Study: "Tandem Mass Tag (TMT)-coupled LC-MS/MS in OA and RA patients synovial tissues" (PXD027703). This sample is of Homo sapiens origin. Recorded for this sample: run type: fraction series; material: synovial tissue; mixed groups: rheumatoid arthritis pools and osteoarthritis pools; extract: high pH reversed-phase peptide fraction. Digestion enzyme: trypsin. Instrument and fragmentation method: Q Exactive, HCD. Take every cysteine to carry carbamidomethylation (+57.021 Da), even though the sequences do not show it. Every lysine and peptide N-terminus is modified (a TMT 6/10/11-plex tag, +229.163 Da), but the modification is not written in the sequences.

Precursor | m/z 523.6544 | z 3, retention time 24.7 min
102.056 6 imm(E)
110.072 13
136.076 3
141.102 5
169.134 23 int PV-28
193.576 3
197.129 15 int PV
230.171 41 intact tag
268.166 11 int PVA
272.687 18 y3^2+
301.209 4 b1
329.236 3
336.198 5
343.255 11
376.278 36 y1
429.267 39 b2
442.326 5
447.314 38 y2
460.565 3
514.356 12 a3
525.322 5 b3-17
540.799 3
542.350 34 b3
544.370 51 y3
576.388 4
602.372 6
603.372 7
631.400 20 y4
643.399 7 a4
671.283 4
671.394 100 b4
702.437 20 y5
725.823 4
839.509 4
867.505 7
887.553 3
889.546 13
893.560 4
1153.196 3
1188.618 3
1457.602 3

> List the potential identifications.
AQLEPVASPAK (very high, 99%)

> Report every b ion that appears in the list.
b1, b2, b3 and b4.

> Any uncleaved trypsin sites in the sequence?
No missed cleavages.

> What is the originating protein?
Plectin (PLEC, Q15149), residues 1428 to 1438.

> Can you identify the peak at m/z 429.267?
The peak at m/z 429.267 comes from b2, that is, the first 2 residues (AQ), charge 1+.